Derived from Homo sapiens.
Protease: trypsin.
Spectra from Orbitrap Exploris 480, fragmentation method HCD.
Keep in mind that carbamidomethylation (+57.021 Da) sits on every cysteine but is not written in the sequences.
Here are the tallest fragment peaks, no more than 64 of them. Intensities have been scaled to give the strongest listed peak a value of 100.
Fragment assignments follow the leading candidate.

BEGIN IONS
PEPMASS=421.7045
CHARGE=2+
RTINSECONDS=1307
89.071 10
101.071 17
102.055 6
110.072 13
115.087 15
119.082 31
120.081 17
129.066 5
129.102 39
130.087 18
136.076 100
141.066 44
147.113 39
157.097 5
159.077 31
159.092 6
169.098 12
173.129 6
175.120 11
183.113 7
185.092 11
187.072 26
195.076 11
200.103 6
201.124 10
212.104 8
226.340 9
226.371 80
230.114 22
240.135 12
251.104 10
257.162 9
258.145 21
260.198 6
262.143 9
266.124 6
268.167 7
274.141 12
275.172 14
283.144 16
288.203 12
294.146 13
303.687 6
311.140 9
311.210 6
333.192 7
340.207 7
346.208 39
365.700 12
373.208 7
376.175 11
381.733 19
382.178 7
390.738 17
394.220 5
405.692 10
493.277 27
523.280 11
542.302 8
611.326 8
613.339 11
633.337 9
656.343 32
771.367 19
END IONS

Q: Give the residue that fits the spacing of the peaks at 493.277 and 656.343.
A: Delta = 163.066; match: tyrosine (Y) (residue mass 163.063).

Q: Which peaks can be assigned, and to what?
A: 147.113 y1 +K, 275.172 y2 +Q, 346.208 y3 +A, 493.277 y4 +F, 656.343 y5 +Y, 771.367 y6 +D, 187.072 b2 +AD, 129.102 y1-H2O, 130.087 y1-NH3, 257.162 y2-H2O, 258.145 y2-NH3, 159.077 a2, 382.178 YFA internal, 101.071 immonium Q, 120.081 immonium F, 136.076 immonium Y

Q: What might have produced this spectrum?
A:
  ADYFAQK 99%

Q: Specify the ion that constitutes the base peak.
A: m/z 136.076, ion immonium Y, the immonium ion of tyrosine.